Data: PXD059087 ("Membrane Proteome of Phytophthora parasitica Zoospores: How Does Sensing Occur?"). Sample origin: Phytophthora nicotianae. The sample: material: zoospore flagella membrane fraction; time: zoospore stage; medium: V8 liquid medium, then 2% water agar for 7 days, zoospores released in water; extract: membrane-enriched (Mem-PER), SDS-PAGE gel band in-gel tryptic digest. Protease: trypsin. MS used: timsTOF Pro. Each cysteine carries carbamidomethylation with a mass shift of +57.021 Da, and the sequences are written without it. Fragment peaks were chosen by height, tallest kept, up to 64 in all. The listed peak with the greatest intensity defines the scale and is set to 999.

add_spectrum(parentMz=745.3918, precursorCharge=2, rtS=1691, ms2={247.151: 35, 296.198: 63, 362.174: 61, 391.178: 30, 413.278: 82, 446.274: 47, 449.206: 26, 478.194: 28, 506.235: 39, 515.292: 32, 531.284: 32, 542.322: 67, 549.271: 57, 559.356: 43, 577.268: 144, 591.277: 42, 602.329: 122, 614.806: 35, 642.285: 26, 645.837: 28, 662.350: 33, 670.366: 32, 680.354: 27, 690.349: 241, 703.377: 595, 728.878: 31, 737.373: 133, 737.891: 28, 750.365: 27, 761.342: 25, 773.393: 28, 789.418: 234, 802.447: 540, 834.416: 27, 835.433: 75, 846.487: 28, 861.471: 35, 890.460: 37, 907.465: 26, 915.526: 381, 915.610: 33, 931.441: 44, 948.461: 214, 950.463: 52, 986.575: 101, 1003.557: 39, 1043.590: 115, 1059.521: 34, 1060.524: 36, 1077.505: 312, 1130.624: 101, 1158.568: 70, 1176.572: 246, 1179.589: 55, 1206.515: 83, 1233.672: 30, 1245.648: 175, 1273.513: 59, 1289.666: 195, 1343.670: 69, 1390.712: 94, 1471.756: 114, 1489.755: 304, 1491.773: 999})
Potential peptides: {"VTLVENDCLSAIR": 0.99}
Modified residues: only the fixed ones
Monoisotopic mass: 1488.7606 Da
Error: +5.6 ppm
Matched intensity: 21%
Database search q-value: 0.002
Observed mass: 1488.769 Da
Fragment matches:
296.198: b3-H2O
413.278: b4
446.274: y4
542.322: b5
559.356: y5
834.416: y7
931.441: y8-NH3
948.461: y8
1077.505: y9
1158.568: y10-H2O
1176.572: y10
1289.666: y11
1390.712: y12